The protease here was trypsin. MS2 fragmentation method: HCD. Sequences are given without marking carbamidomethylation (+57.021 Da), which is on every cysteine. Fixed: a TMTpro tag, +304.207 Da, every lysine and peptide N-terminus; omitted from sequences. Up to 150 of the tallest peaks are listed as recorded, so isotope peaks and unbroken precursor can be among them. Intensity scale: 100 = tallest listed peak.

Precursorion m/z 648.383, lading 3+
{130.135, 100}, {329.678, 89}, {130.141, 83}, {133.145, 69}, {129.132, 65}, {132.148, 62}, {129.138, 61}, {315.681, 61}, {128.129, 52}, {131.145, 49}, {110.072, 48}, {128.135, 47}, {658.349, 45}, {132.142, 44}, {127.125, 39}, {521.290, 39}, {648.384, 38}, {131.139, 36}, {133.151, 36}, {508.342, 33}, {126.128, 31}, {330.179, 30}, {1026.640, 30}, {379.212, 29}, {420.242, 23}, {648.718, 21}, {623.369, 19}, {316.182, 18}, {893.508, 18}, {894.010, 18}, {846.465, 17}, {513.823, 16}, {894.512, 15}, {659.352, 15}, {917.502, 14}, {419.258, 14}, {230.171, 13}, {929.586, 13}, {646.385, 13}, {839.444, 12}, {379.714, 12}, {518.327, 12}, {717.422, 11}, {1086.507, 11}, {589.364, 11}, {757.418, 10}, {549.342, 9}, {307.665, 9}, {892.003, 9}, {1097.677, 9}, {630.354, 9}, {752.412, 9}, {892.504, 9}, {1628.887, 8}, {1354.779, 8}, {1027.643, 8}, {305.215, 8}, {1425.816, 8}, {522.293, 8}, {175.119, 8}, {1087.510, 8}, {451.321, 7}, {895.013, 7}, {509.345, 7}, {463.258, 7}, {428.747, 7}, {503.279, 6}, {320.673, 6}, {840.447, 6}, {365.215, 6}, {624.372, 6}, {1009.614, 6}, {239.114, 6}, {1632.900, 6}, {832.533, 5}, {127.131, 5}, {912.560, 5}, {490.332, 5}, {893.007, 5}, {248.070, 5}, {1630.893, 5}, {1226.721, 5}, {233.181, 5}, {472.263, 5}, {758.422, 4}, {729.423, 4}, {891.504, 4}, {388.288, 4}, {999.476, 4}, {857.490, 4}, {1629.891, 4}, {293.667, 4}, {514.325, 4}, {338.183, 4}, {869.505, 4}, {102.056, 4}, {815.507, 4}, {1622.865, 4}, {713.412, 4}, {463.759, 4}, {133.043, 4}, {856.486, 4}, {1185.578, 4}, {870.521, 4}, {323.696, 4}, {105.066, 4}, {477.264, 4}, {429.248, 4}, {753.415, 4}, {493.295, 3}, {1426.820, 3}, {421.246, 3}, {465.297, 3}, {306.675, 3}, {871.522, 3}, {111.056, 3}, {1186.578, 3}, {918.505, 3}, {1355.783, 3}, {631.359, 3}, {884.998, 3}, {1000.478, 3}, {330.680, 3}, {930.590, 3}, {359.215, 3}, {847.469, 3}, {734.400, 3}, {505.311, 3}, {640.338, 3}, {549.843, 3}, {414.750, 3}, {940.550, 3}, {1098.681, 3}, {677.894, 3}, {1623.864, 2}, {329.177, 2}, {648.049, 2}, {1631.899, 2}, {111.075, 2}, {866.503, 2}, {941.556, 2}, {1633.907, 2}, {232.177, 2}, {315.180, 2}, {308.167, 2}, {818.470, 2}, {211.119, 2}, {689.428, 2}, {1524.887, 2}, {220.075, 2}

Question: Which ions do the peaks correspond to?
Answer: y1 +R = 175.119, y4 +PQK = 832.533, y5 +P = 929.586, y5++ = 465.297, y6 +P = 1026.640, y6++ = 513.823, y7 +A = 1097.677, y7++ = 549.342, y8 +E = 1226.721, y10 +GA = 1354.779, y10++ = 677.894, y11 +A = 1425.816, y11++ = 713.412, y12 +V = 1524.887, b1 +N = 419.258, b2 +V = 518.327, b3 +A = 589.364, b4 +G = 646.385, b5 +A = 717.422, b6 +E = 846.465, b7 +A = 917.502, y4-NH3 = 815.507, y5-NH3 = 912.560, y6-NH3 = 1009.614, y6-NH3++ = 505.311, a2 = 490.332, a5 = 689.428, a6 = 818.470, precursor+++ = 648.384, imm E = 102.056, cleaved tag = 305.215, tag reporter = 126.128, tag reporter = 127.125, tag reporter = 127.131, tag reporter = 128.129, tag reporter = 128.135, tag reporter = 129.132, tag reporter = 129.138, tag reporter = 130.135, tag reporter = 130.141, tag reporter = 131.139, tag reporter = 131.145, tag reporter = 132.142, tag reporter = 132.148, tag reporter = 133.145, tag reporter = 133.151, y6++ isotope = 514.325, y7++ isotope = 549.843, precursor+++ isotope = 648.718, b6 isotope = 847.469, b7 isotope = 918.505, y5 isotope = 930.590, y6 isotope = 1027.643, y7 isotope = 1098.681, y10 isotope = 1355.783, y11 isotope = 1426.820

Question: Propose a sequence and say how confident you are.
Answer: NVAGAEAPPPQKR
Confidence in the match: 99%

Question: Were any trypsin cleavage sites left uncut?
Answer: 1, located after K12.